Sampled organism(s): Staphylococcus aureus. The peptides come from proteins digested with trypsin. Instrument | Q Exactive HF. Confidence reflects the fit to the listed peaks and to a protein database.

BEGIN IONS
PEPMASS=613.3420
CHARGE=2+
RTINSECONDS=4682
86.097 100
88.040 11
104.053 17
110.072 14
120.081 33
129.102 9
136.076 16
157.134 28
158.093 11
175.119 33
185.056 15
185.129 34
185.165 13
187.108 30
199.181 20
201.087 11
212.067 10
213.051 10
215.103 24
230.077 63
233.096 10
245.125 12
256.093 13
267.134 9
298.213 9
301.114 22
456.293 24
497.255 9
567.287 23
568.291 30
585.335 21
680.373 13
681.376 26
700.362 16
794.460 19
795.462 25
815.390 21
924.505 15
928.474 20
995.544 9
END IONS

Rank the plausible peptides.
ALIIDDEPLAR - firm

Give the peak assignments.
* 86.097 = imm(L/I)
* 88.040 = imm(D)
* 157.134 = a2
* 158.093 = y1-NH3
* 175.119 = y1
* 185.129 = b2
* 298.213 = b3
* 456.293 = y4
* 585.335 = y5
* 700.362 = y6
* 815.390 = y7
* 928.474 = y8